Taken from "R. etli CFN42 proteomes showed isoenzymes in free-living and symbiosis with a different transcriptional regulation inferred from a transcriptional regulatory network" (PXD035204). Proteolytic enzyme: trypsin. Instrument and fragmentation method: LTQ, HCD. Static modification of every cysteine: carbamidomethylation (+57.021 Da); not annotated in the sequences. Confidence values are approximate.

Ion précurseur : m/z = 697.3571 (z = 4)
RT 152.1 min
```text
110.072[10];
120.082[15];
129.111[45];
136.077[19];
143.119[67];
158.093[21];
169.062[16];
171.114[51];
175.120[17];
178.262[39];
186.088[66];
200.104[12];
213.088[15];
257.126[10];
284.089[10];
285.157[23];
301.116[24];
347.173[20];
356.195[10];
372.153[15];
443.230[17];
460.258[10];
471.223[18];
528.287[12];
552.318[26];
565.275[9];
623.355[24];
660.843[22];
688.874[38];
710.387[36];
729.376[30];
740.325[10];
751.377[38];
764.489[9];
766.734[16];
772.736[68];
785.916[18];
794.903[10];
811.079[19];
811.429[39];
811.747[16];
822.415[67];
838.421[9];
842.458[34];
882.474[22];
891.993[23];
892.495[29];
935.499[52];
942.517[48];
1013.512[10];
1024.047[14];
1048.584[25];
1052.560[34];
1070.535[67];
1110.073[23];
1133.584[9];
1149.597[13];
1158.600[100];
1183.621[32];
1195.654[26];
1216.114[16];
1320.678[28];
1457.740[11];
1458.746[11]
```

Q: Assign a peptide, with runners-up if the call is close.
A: VANADPDGYTVLLHHIGMATSATLYR
Posterior probability: 0.99
Other possibilities: none

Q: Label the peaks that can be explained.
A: 110.072 imm. H, 136.077 imm. Y, 143.119 a2, 158.093 y1-NH3, 171.114 b2, 175.120 y1, 186.088 internal AN, 213.088 internal DP, 257.126 internal ANA, 285.157 b3, 301.116 internal NAD, 356.195 b4, 372.153 internal ANAD, 443.230 a5, 471.223 b5, 552.318 y4, 623.355 y5, 660.843 y12++, 710.387 y6, 729.376 y13++, 740.325 b8, 772.736 y21+++, 785.916 y14++, 811.079 y22+++, 811.429 y7, 842.458 y15++, 882.474 y8, 891.993 y16++, 892.495 y16++ isotope, 942.517 y17++, 1013.512 y9, 1024.047 y18++, 1052.560 y19++, 1070.535 y10, 1110.073 y20++, 1149.597 y21-H2O++, 1158.600 y21++, 1183.621 y11, 1216.114 y22++, 1320.678 y12, 1457.740 y13, 1458.746 y13 isotope

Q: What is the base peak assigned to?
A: At m/z 1158.600: y21++, corresponding to the last 21 residues (PDGYTVLLHHIGMATSATLYR), charge 2+.

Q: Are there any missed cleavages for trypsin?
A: No missed cleavages.

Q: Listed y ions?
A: y1, y4, y5, y6, y7, y8, y9, y10, y11, y12, y13, y14, y15, y16, y17, y18, y19, y20, y21 and y22.

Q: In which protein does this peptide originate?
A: Hypothetical conserved protein (RHE_CH03432, Q2K4P7), residues 81 to 106.